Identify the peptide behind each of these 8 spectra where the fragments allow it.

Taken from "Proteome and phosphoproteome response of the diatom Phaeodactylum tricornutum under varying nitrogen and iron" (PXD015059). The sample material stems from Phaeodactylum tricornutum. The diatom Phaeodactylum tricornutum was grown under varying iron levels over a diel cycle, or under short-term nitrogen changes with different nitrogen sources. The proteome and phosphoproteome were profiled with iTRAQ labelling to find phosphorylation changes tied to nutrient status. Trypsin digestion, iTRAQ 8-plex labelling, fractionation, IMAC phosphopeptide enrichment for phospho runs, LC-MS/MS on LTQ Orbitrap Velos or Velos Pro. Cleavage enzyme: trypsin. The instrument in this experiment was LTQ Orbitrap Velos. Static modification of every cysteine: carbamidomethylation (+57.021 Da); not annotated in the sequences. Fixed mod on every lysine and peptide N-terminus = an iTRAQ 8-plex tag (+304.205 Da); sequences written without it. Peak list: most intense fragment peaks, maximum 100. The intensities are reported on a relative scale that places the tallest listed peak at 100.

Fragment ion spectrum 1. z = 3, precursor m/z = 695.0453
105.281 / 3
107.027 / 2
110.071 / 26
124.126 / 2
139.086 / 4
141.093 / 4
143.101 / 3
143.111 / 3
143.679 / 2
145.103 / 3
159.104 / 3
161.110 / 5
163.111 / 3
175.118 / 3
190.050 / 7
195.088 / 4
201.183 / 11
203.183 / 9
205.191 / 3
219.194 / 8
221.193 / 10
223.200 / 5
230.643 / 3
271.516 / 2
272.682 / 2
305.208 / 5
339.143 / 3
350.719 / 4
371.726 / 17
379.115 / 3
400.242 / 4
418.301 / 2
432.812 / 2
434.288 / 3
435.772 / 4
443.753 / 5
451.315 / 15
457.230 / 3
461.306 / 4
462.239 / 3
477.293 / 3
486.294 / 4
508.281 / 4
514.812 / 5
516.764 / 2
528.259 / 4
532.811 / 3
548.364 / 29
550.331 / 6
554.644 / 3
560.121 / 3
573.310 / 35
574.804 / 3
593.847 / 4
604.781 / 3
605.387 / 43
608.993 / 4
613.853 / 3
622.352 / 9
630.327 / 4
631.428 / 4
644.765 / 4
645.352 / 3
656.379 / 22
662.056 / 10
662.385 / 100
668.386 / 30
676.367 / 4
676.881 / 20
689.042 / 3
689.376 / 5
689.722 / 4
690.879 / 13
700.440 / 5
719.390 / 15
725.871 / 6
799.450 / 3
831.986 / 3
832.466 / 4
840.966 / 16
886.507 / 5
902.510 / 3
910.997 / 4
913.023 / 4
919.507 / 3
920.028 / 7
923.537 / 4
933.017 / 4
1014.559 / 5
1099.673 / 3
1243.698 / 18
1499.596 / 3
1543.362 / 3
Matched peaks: 451.315: y_1 +K, 548.364: y_2 +P, 605.387: y_3 +G, 371.726: y_4++ +H, 400.242: y_5++ +G, 886.507: y_6 +S, 443.753: y_6++, 1014.559: y_8 +GA, 461.306: b_1 +R, 631.428: b_3 +IG, 434.288: y_1-NH3, 700.440: b_4-H3PO4, 350.719: b_4-H3PO4++, 435.772: b_6-H3PO4++, 486.294: b_7-H3PO4++, 514.812: b_8-H3PO4++, 1099.673: b_9-H3PO4, 550.331: b_9-H3PO4++, 593.847: b_10-H3PO4++, 1243.698: b_11-H3PO4, 622.352: b_11-H3PO4++, 690.879: b_12-H3PO4++, 719.390: b_13-H3PO4++, 662.385: prec-H3PO4+++, 689.042: prec-H2O+++, 689.376: prec-NH3+++, 195.088: int. GH, 110.071: imm H, 305.208: intact tag
Candidates, best first:
* RIGS[Phospho]GLTGASGHGPK (prob. 0.98)
Intensity explained: 51%

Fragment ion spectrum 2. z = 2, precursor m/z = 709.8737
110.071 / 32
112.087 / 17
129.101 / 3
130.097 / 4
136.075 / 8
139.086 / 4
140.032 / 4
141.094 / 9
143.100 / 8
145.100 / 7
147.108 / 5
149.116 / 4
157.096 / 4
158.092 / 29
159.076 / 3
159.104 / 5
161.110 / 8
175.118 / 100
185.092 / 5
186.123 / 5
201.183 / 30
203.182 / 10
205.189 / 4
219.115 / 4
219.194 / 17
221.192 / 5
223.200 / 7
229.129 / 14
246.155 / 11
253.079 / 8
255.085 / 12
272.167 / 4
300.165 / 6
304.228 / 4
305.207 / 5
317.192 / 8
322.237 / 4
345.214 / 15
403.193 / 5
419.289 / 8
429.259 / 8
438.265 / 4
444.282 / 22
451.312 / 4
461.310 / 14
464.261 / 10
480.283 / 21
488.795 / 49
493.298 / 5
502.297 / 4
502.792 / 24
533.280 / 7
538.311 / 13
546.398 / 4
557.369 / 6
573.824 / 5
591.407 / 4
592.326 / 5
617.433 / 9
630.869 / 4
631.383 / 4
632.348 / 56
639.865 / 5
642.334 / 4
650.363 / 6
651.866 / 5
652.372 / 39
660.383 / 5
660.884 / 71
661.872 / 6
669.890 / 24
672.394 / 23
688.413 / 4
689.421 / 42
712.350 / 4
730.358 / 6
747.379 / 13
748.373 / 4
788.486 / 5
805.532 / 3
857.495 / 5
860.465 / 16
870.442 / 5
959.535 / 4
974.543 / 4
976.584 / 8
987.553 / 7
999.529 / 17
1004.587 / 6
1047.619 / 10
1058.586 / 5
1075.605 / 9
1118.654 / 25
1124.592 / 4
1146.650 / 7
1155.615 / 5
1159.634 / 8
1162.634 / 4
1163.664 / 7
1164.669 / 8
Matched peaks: 175.118: y_1 +R, 246.155: y_2 +A, 317.192: y_3 +A, 464.261: y_4 +F, 461.310: b_1 +R, 689.421: b_3 +LD, 788.486: b_4 +V, 158.092: y_1-NH3, 229.129: y_2-NH3, 300.165: y_3-NH3, 533.280: y_5-H3PO4, 632.348: y_6-H3PO4, 747.379: y_7-H3PO4, 860.465: y_8-H3PO4, 557.369: b_2-NH3, 672.394: b_3-NH3, 429.259: b_5-H3PO4++, 1004.587: b_6-H3PO4, 502.792: b_6-H3PO4++, 1075.605: b_7-H3PO4, 538.311: b_7-H3PO4++, 1146.650: b_8-H3PO4, 573.824: b_8-H3PO4++, 546.398: a_2, 660.884: prec-H3PO4++, 112.087: imm R-NH3
Candidates, best first:
* RLDVS[Phospho]FAAR (prob. 0.99)
Intensity explained: 45%

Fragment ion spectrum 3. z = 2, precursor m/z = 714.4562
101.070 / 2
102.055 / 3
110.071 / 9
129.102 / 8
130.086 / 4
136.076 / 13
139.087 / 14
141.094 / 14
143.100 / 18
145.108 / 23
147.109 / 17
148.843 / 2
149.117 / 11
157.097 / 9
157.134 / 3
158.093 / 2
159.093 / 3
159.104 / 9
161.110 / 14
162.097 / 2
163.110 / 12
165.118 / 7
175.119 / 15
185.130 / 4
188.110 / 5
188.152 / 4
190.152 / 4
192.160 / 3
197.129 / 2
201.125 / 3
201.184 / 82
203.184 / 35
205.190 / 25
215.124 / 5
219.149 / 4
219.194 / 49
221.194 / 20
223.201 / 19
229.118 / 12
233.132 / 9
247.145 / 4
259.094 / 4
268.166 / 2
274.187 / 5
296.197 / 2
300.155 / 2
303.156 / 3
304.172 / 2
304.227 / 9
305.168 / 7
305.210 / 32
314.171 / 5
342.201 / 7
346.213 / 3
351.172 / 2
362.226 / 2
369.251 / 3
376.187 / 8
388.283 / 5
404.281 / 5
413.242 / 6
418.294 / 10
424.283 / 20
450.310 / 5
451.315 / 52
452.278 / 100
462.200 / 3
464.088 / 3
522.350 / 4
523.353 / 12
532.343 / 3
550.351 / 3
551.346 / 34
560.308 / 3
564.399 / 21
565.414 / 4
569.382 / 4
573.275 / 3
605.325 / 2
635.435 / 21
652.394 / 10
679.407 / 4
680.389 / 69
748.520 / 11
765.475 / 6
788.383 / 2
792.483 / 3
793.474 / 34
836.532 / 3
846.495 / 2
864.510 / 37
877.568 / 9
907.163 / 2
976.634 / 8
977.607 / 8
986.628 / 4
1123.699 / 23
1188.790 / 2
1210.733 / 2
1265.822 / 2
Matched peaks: 451.315: y_1 +K, 564.399: y_2 +L, 635.435: y_3 +A, 748.520: y_4 +L, 877.568: y_5 +E, 976.634: y_6 +V, 452.278: b_1 +F, 551.346: b_2 +V, 680.389: b_3 +E, 793.474: b_4 +L, 864.510: b_5 +A, 846.495: b_5-H2O, 424.283: a_1, 523.353: a_2, 652.394: a_3, 765.475: a_4, 314.171: int. ELA, 342.201: int. VEL, 102.055: imm E, 305.210: intact tag
Candidates, best first:
* FVELALK (prob. 0.99)
Intensity explained: 42%

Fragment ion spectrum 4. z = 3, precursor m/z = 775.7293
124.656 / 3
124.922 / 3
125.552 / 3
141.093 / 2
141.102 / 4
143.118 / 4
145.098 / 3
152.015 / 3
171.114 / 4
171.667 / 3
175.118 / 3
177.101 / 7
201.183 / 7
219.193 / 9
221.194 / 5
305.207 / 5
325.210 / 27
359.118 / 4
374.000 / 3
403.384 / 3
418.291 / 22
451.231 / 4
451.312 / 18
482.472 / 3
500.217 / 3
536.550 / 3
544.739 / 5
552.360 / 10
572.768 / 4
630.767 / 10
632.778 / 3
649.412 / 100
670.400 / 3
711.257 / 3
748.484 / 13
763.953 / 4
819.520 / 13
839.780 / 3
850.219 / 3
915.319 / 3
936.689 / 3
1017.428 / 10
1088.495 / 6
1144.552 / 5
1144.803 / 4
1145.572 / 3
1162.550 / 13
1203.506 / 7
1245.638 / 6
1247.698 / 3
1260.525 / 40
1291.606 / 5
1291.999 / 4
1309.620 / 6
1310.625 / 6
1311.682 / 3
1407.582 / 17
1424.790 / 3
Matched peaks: 451.312: y_1 +K, 552.360: y_2 +T, 649.412: y_3 +P, 325.210: y_3++, 748.484: y_4 +V, 819.520: y_5 +A, 418.291: b_1 +L, 1017.428: b_6, 1088.495: b_7 +A, 1203.506: b_8 +D, 1260.525: b_9 +G, 1407.582: b_10 +F, 1162.550: b_9-H3PO4, 1309.620: b_10-H3PO4, 359.118: int. DADG, 305.207: intact tag, 1310.625: b_10-H3PO4 isotope
Candidates, best first:
* LSS[Phospho]ETDADGFVAVPTK (prob. 0.45)
* LSSET[Phospho]DADGFVAVPTK (prob. 0.25)
* LS[Phospho]SETDADGFVAVPTK (prob. 0.25)
Localization is not certain.

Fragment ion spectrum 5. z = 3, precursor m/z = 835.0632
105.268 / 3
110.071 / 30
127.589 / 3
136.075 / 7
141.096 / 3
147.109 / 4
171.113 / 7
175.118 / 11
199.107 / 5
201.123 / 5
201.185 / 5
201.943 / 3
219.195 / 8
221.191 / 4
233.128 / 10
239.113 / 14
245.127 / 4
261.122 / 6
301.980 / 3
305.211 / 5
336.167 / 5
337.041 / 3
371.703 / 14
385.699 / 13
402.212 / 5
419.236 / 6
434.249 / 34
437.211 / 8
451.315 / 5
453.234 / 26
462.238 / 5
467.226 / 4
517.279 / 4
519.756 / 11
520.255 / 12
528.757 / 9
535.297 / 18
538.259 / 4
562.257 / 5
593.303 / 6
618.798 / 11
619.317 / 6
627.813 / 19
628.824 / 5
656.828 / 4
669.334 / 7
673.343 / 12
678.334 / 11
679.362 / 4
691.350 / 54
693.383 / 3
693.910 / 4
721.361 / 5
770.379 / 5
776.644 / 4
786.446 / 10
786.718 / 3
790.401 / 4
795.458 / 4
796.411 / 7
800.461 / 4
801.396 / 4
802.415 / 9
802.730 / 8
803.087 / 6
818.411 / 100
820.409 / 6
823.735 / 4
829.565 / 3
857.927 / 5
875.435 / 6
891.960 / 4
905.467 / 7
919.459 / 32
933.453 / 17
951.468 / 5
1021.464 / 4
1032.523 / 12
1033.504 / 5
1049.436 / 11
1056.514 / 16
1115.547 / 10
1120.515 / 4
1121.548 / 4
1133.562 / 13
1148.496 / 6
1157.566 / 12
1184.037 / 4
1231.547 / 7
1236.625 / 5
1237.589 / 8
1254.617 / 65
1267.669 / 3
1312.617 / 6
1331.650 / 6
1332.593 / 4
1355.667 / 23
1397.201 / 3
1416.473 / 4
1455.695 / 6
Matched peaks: 175.118: y_1 +R, 419.236: y_3 +PF, 593.303: y_5 +SS, 721.361: y_6 +Q, 818.411: y_7 +P, 919.459: y_8 +T, 1056.514: y_9 +H, 528.757: y_9++, 1157.566: y_10 +T, 1254.617: y_11 +P, 627.813: y_11++, 1355.667: y_12 +T, 678.334: y_12++, 857.927: y_15++ +PYV, 434.249: b_1 +E, 535.297: b_2 +T, 1049.436: b_6, 1148.496: b_7 +V, 402.212: y_3-NH3, 245.127: y_4-NH3++, 801.396: y_7-NH3, 519.756: y_9-H2O++, 520.255: y_9-NH3++, 1236.625: y_11-H2O, 1237.589: y_11-NH3, 618.798: y_11-H2O++, 669.334: y_12-H2O++, 691.350: b_4-H3PO4, 951.468: b_6-H3PO4, 1231.547: b_8-H2O, 1120.515: a_7, 802.415: prec-H3PO4+++, 171.113: int. TP-CO, 199.107: int. TP, 201.123: int. VT, 233.128: int. PY-CO, 239.113: int. TH, 261.122: int. PY, 336.167: int. PTH, 437.211: int. TPTH, 110.071: imm H, 136.075: imm Y, 305.211: intact tag
Candidates, best first:
* ETSS[Phospho]PYVTPTHTPQSSPFR (prob. 0.75)
* ETS[Phospho]SPYVTPTHTPQSSPFR (prob. 0.25)
Localization is not certain.

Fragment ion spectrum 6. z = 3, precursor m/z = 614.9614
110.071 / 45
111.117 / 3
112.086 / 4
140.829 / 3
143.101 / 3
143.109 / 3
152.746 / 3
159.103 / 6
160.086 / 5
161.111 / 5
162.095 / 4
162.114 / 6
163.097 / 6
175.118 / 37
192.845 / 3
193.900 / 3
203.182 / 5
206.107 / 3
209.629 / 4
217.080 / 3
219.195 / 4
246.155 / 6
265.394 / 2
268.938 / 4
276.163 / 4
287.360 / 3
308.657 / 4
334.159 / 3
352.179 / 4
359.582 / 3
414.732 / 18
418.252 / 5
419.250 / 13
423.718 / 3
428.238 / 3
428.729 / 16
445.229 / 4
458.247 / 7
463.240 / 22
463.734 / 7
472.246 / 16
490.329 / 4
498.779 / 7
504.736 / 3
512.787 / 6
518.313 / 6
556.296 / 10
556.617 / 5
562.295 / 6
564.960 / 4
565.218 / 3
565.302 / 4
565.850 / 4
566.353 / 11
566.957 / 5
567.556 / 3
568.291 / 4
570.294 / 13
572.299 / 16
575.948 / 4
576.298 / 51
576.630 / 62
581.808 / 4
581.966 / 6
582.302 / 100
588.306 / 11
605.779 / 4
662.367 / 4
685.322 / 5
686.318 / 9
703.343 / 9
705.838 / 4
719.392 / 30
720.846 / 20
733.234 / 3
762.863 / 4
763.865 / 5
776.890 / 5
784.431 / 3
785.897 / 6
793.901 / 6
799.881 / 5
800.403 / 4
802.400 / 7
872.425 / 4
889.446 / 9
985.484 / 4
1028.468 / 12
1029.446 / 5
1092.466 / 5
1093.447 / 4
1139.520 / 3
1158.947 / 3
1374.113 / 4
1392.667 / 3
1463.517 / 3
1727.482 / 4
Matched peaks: 175.118: y_1 +R, 418.252: y_3 +SR, 209.629: y_3++, 419.250: b_1 +N, 518.313: b_2 +V, 662.367: b_4 +SG, 719.392: b_5 +G, 428.729: b_6++ +H, 472.246: b_7++ +S, 565.302: b_9++ +VS, 308.657: y_5-H3PO4++, 703.343: y_6-H3PO4, 352.179: y_6-H3PO4++, 802.400: y_7-H3PO4, 889.446: y_8-H3PO4, 445.229: y_8-H3PO4++, 463.240: b_7-H2O++, 463.734: b_7-NH3++, 512.787: b_8-H2O++, 556.296: b_9-H2O++, 785.897: b_13-H3PO4++, 490.329: a_2, 582.302: prec-H3PO4+++, 217.080: int. ES, 110.071: imm H, 112.086: imm R-NH3
Candidates, best first:
* NVSGGHSVSS[Phospho]ESRR (prob. 0.75)
* NVSGGHSVS[Phospho]SESRR (prob. 0.20)
Localization is not certain.

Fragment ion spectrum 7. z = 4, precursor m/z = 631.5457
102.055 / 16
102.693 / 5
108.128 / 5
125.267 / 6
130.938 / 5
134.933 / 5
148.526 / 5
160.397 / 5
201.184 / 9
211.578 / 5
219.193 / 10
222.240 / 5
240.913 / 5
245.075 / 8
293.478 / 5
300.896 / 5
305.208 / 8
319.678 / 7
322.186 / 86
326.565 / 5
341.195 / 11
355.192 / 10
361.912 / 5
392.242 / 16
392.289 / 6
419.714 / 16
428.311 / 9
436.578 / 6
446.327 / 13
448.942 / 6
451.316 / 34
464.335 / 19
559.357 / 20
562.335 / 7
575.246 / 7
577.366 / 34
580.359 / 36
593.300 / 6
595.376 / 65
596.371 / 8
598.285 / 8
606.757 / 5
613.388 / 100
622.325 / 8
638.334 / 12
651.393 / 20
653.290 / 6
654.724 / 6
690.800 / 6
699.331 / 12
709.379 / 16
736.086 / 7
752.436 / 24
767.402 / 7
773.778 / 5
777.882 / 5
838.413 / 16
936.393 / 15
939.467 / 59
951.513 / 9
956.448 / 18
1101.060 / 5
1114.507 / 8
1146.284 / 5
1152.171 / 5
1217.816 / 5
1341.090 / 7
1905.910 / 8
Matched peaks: 451.316: y_1 +K, 580.359: y_2 +E, 651.393: y_3 +A, 752.436: y_4 +T, 392.242: b_1 +S, 936.393: b_5, 638.334: b_3-H3PO4, 709.379: b_4-H3PO4, 838.413: b_5-H3PO4, 951.513: b_6-H3PO4, 102.055: imm E, 305.208: intact tag
Candidates, best first:
* SYT[Phospho]AELDESDFETAEK (prob. 0.95)
Intensity explained: 23%

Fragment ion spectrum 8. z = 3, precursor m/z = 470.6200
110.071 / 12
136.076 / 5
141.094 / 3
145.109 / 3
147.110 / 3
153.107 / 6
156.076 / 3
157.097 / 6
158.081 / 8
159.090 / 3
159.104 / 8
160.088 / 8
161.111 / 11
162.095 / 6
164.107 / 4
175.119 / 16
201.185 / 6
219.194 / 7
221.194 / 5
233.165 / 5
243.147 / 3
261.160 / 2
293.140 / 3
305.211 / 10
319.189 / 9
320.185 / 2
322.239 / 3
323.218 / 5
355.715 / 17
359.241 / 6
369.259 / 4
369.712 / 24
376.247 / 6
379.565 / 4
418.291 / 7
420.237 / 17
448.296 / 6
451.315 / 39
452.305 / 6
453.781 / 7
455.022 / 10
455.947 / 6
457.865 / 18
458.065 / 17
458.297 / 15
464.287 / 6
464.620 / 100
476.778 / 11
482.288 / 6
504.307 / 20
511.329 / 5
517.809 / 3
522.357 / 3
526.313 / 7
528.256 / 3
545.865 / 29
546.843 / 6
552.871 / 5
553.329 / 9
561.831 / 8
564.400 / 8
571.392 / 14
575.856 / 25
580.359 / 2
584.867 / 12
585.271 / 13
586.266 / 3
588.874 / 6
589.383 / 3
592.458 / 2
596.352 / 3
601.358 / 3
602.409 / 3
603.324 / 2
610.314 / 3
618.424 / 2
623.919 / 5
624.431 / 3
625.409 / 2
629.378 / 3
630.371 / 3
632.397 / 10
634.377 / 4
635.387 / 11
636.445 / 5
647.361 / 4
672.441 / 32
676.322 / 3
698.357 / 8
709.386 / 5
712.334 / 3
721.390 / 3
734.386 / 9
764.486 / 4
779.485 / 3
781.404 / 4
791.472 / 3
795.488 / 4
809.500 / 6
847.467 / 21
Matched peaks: 175.119: y_1 +R, 359.241: y_3 +AL, 571.392: y_5 +LV, 672.441: y_6 +T, 809.500: y_7 +H, 453.781: y_8++ +P, 482.288: y_9++ +G, 517.809: y_10++ +A, 376.247: b_1 +A, 504.307: b_3 +AG, 601.358: b_4 +P, 369.712: b_5++ +H, 420.237: b_6++ +T, 476.778: b_7++ +L, 526.313: b_8++ +V, 561.831: b_9++ +A, 464.620: prec-H2O+++, 110.071: imm H, 305.211: intact tag
Candidates, best first:
* AAGPHTLVALR (prob. 0.99)
Intensity explained: 36%